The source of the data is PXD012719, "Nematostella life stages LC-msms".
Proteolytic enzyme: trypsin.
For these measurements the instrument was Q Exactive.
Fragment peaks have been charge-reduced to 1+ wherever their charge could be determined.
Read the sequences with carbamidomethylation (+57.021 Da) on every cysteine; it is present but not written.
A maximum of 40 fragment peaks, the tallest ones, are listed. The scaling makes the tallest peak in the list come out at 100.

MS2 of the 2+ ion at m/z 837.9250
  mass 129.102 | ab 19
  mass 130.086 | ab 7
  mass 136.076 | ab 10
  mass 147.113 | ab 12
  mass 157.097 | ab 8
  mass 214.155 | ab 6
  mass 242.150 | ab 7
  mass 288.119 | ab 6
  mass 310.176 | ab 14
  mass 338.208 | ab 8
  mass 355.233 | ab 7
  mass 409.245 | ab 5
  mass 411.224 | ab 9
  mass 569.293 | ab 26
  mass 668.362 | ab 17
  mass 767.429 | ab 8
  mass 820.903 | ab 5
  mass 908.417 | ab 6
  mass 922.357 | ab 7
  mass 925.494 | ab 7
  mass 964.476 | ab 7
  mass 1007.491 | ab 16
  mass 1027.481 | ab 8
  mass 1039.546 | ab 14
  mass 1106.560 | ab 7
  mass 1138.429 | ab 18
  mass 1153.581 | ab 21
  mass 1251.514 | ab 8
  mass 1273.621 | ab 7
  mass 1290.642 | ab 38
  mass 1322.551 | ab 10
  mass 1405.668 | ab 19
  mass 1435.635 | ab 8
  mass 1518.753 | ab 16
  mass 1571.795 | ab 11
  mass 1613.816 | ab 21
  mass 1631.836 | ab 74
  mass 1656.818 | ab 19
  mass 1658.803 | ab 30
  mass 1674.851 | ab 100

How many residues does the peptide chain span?
15 residues.

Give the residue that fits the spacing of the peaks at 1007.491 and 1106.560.
Spacing 99.069 -> valine (V), residue mass 99.068.

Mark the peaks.
147.113: y1 +K; 310.176: y2 +Y; 411.224: y3 +T; 569.293: y5 +GT; 668.362: y6 +V; 767.429: y7 +V; 925.494: y9 +SA; 1039.546: y10 +N; 1153.581: y11 +N; 1290.642: y12 +H; 1405.668: y13 +D; 1518.753: y14 +L; 157.097: b1 +(+43.01)-L; 908.417: b8; 1007.491: b9 +V; 1106.560: b10 +V; 130.086: y1-NH3; 1273.621: y12-NH3; 129.102: a1; 1674.851: prec; 136.076: imm(Y)

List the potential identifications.
(+43.01)-LLDHNNSAVVGTTYK
Conf.: fairly high, 85%

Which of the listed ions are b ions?
b1, b8, b9 and b10.

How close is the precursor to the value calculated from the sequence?
Calculated m/z: 837.9259; error: -1.1 ppm.

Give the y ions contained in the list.
y1, y2, y3, y5, y6, y7, y9, y10, y11, y12, y13 and y14.